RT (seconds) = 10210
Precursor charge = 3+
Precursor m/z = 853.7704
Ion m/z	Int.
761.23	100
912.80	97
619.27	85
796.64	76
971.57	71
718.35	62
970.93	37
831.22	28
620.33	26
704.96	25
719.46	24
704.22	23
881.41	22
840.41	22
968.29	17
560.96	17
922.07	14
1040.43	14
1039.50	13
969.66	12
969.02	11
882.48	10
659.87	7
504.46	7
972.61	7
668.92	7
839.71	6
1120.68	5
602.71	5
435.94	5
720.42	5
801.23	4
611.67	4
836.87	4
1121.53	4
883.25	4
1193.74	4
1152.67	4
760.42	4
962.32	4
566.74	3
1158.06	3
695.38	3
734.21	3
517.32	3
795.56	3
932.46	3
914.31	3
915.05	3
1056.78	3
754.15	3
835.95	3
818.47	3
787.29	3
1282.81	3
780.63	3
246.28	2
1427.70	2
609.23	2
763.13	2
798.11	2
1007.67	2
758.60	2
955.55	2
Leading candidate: (tmt)-GTQAFSDAITDAIASYVPFEAR
Est. probability: 0.90
Modified residues: a TMT 6/10/11-plex tag on the N-terminus
Mass error: +1.5 ppm
Explained intensity: 62%
Bonds covered: 8 of 21
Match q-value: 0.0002
Organism: Paratrimastix pyriformis
Measured neutral mass: 2558.289 Da
Stretches of unproven order: G1-I9, T10-D11, P18-R22
Peak assignments: 619.27 [y5]; 718.35 [y6]; 881.41 [y7]; 968.29 [y8]; 1039.50 [y9]; 1152.67 [y10]; 1120.68 [b9]; 560.96 [b9^2]; 668.92 [b11^2]; 704.22 [b12^2]; 761.23 [b13^2]; 796.64 [b14^2]; 840.41 [b15^2]; 970.93 [b17^2]; 659.87 [b11-H2O^2]; 695.38 [b12-H2O^2]; 831.22 [b15-H2O^2]; 620.33 [y5+i]; 719.46 [y6+i]; 882.48 [y7+i]; 1121.53 [b9+i]

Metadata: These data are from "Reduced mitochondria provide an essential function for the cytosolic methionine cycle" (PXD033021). The sample material stems from Paratrimastix pyriformis. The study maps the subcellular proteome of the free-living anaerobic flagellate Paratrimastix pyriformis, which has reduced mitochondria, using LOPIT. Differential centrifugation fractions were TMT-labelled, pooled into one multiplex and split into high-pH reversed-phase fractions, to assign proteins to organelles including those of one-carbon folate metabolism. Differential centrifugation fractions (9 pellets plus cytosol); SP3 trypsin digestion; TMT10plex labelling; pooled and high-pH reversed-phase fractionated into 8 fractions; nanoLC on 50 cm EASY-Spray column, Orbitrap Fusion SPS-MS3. Sample details: material: cells; tmt channels: differential centrifugation subcellular fractions (LOPIT). Proteolysis: trypsin. How were the spectra acquired? On Orbitrap Fusion, using CID. Fragment masses are of low resolution, good to about 0.5 m/z.